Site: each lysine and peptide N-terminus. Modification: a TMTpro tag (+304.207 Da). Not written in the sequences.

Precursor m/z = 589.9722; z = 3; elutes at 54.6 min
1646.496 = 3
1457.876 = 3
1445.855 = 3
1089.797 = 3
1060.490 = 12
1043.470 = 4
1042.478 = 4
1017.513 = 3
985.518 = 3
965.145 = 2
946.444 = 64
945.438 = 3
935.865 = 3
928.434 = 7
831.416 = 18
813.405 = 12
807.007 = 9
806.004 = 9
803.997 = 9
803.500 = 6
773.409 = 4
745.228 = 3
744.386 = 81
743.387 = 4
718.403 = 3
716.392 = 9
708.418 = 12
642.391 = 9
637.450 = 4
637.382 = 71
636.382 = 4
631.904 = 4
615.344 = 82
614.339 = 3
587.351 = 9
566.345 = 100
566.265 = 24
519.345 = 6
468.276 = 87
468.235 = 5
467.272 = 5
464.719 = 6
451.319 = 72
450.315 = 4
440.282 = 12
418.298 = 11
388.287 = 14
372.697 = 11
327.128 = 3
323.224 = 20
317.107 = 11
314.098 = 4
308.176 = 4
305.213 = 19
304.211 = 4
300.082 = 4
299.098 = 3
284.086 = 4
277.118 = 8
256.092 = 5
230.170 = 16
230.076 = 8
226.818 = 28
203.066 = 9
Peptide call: YFQ(+0.98)SDNAADK
Estimated probability: 0.99
Also possible: nothing close
Modifications: deamidation on Q3 | Molecular formula: C66[13C]14H120N14[15N]4O26 | Theoretical neutral mass: 1766.8972 Da | Mass error: -1.4 ppm | Explained intensity: 72% | Bond coverage: 9 of 9 | Precursor neutral mass: 1766.895 Da
Matched peaks: 203.066 internal SD, 230.076 internal DN, 277.118 internal FQ(+0.98), 299.098 internal SDN-H2O, 305.213 cleaved tag, 317.107 internal SDN, 440.282 a(1), 451.319 y(1), 468.276 b(1), 566.345 y(2), 587.351 a(2), 615.344 b(2), 637.382 y(3), 708.418 y(4), 716.392 a(3), 744.386 b(3), 813.405 b(4)-H2O, 831.416 b(4), 928.434 b(5)-H2O, 946.444 b(5), 1042.478 b(6)-H2O, 1043.470 b(6)-NH3, 1060.490 b(6)

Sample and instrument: Digest: trypsin. Instrument | Orbitrap Fusion Lumos.